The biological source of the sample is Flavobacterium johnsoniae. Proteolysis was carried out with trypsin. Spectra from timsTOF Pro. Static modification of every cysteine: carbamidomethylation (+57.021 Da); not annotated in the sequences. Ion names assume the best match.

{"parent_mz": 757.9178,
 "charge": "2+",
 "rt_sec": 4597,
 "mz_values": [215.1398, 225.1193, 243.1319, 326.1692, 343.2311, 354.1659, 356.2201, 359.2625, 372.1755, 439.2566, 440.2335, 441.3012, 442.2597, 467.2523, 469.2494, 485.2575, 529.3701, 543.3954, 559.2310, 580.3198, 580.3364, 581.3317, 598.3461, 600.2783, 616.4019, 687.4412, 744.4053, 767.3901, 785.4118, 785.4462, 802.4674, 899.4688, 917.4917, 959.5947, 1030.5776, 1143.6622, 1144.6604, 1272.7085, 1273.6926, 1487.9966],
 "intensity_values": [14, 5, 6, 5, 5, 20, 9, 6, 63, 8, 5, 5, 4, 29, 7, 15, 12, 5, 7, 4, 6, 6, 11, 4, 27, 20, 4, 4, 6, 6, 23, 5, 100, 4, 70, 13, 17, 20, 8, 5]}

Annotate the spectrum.
359.2625	y(3) +LVK
529.3701	y(5) +GI
616.4019	y(6) +S
687.4412	y(7) +A
802.4674	y(8) +D
917.4917	y(9) +D
1030.5776	y(10) +L
1143.6622	y(11) +L
1272.7085	y(12) +E
243.1319	b(2) +EI
372.1755	b(3) +E
485.2575	b(4) +L
598.3461	b(5) +L
785.4462	y(8)-NH3
225.1193	b(2)-H2O
354.1659	b(3)-H2O
467.2523	b(4)-H2O
580.3364	b(5)-H2O
215.1398	a(2)
356.2201	int IEL
1144.6604	y(11) M+1

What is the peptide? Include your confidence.
EIELLDDASGILVK (0.99)

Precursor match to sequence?
Referenced to the computed m/z of 757.9192, the error is -1.9 ppm.